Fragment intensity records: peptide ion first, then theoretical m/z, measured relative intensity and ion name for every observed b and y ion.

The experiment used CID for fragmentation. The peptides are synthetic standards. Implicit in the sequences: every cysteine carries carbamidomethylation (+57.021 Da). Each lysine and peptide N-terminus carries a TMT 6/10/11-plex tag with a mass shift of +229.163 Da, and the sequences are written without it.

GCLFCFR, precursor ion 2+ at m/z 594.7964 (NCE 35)
1. m=175.119 h=110 "y1"
2. m=287.192 h=90 "b1"
3. m=315.147 h=20 "y4^2+"
4. m=322.187 h=120 "y2"
5. m=447.222 h=400 "b2"
6. m=451.704 h=20 "y6^2+"
7. m=482.218 h=180 "y3"
8. m=560.306 h=769 "b3"
9. m=629.286 h=260 "y4"
10. m=707.375 h=999 "b4"
11. m=742.370 h=260 "y5"
12. m=867.405 h=879 "b5"
13. m=902.401 h=180 "y6"
14. m=1014.474 h=380 "b6"

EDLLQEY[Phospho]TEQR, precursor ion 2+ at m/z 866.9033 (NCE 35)
1. m=303.178 h=200 "y2"
2. m=359.213 h=160 "b1"
3. m=432.220 h=20 "y3"
4. m=474.240 h=999 "b2"
5. m=533.268 h=60 "y4"
6. m=573.745 h=30 "y8^2+"
7. m=587.324 h=350 "b3"
8. m=687.800 h=20 "y10^2+"
9. m=700.408 h=450 "b4"
10. m=776.297 h=310 "y5"
11. m=828.466 h=599 "b5"
12. m=905.340 h=130 "y6"
13. m=957.509 h=340 "b6"
14. m=1033.399 h=30 "y7"
15. m=1146.483 h=270 "y8"
16. m=1200.539 h=130 "b7"
17. m=1259.567 h=789 "y9"
18. m=1301.586 h=40 "b8"
19. m=1374.594 h=200 "y10"
20. m=1430.629 h=310 "b9"
21. m=1558.688 h=150 "b10"

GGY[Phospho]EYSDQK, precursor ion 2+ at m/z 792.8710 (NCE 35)
1. m=287.192 h=20 "b1"
2. m=344.213 h=20 "b2"
3. m=376.276 h=100 "y1"
4. m=504.334 h=779 "y2"
5. m=587.243 h=40 "b3"
6. m=619.361 h=90 "y3"
7. m=706.393 h=80 "y4"
8. m=716.285 h=120 "b4"
9. m=869.457 h=110 "y5"
10. m=879.349 h=80 "b5"
11. m=966.381 h=20 "b6"
12. m=998.499 h=30 "y6"
13. m=1081.408 h=999 "b7"
14. m=1209.466 h=80 "b8"
15. m=1241.529 h=10 "y7"
16. m=1298.550 h=40 "y8"

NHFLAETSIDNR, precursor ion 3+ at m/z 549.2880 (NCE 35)
1. m=175.119 h=10 "y1"
2. m=241.140 h=70 "b2^2+"
3. m=289.162 h=460 "y2"
4. m=314.674 h=939 "b3^2+"
5. m=344.213 h=50 "b1"
6. m=353.180 h=20 "y6^2+"
7. m=371.216 h=999 "b4^2+"
8. m=404.189 h=190 "y3"
9. m=406.734 h=619 "b5^2+"
10. m=417.701 h=20 "y7^2+"
11. m=453.220 h=50 "y8^2+"
12. m=471.256 h=709 "b6^2+"
13. m=481.272 h=649 "b2"
14. m=509.762 h=40 "y9^2+"
15. m=517.273 h=270 "y4"
16. m=521.780 h=300 "b7^2+"
17. m=565.296 h=50 "b8^2+"
18. m=583.296 h=50 "y10^2+"
19. m=604.305 h=509 "y5"
20. m=621.838 h=10 "b9^2+"
21. m=628.340 h=230 "b3"
22. m=679.351 h=679 "b10^2+"
23. m=705.353 h=549 "y6"
24. m=736.373 h=30 "b11^2+"
25. m=741.424 h=140 "b4"
26. m=812.462 h=80 "b5"
27. m=834.395 h=330 "y7"
28. m=905.432 h=519 "y8"
29. m=941.504 h=50 "b6"
30. m=1018.516 h=100 "y9"

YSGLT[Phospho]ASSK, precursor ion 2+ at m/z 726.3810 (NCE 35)
1. m=376.276 h=100 "y1"
2. m=393.234 h=130 "b1"
3. m=463.308 h=130 "y2"
4. m=480.266 h=70 "b2"
5. m=537.287 h=50 "b3"
6. m=550.340 h=270 "y3"
7. m=621.377 h=999 "y4"
8. m=650.371 h=170 "b4"
9. m=802.391 h=30 "y5"
10. m=831.385 h=40 "b5"
11. m=902.422 h=30 "b6"
12. m=915.475 h=20 "y6"
13. m=972.496 h=70 "y7"
14. m=989.454 h=30 "b7"
15. m=1059.528 h=100 "y8"
16. m=1076.486 h=10 "b8"